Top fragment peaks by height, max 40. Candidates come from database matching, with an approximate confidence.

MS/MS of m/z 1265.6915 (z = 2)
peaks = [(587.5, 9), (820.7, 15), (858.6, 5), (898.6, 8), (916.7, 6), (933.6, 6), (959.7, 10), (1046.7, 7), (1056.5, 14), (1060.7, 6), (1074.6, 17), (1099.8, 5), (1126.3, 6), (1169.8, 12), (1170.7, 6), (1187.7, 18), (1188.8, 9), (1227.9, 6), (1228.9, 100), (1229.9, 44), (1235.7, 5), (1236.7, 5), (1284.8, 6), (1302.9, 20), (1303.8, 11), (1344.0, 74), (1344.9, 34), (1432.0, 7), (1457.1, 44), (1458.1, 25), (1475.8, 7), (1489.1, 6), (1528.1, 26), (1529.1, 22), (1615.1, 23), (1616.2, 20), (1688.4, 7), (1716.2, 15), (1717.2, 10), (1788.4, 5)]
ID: ILLC[Carbamidomethyl]DEATSALDPATTASILTLLK
Match confidence: 0.90
Theoretical neutral mass: 2529.3612 Da
Error: +2.9 ppm
Explained intensity: 87%
Bonds covered: 8 of 23
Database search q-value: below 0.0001
Organism: Staphylococcus aureus
Residues the ladder does not order: I1-A7, P13-A14, T16-K24
Peak assignments:
y9: 959.7
y10 +T: 1060.7
y12 +PA: 1228.9
y13 +D: 1344.0
y14 +L: 1457.1
y15 +A: 1528.1
y16 +S: 1615.1
y17 +T: 1716.2
b8: 916.7
b10 +SA: 1074.6
b11 +L: 1187.7
b12 +D: 1302.9
b8-H2O: 898.6
b10-H2O: 1056.5
b11-H2O: 1169.8
b12-H2O: 1284.8
a10: 1046.7
a5 or y5: 587.5
b11-H2O 13C: 1170.7
b11 13C: 1188.8
y12 13C: 1229.9
b12 13C: 1303.8
y13 13C: 1344.9
y14 13C: 1458.1
y15 13C: 1529.1
y16 13C: 1616.2
y17 13C: 1717.2

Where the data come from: The sample is from Staphylococcus aureus subsp. aureus str. Newman. The proteins underwent trypsin digestion. The method of fragmentation was CID. Low-resolution MS/MS; allow 0.5 m/z on fragment masses.